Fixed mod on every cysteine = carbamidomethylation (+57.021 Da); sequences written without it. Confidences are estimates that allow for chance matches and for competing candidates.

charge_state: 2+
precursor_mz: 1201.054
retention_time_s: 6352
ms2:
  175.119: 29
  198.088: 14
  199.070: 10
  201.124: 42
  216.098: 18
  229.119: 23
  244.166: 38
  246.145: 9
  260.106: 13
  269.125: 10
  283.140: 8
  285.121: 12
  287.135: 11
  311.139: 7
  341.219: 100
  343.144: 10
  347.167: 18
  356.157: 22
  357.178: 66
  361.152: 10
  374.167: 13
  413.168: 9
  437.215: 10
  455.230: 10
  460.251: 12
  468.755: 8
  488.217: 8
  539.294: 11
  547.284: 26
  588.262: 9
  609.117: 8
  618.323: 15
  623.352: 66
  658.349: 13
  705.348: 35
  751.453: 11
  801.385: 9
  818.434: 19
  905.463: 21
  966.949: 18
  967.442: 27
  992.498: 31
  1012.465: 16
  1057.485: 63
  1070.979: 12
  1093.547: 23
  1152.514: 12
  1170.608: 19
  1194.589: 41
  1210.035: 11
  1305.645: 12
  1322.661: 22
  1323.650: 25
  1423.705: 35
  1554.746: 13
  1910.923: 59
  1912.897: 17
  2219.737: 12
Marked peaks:
175.119 y1 +R
347.167 y3 +GD
460.251 y4 +L
547.284 y5 +S
618.323 y6 +A
705.348 y7 +S
818.434 y8 +L
905.463 y9 +S
992.498 y10 +S
1093.547 y11 +T
1194.589 y12 +T
1322.661 y13 +Q
1423.705 y14 +T
1305.645 y13-NH3
357.178 internal-DIQ
Best match: GTRCDIQM(+15.99)TQTTSSLSASLGDR - secure
PTMs: oxidation on M8 | Theoretical neutral mass: 2400.1009 Da | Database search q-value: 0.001 | Cleavage: one end was not made by the enzyme | Order not fixed by the main ion series: G1-M8, G20-D21

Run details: The protease used was trypsin. Tandem mass spectra were obtained on Q Exactive HF by means of HCD fragmentation.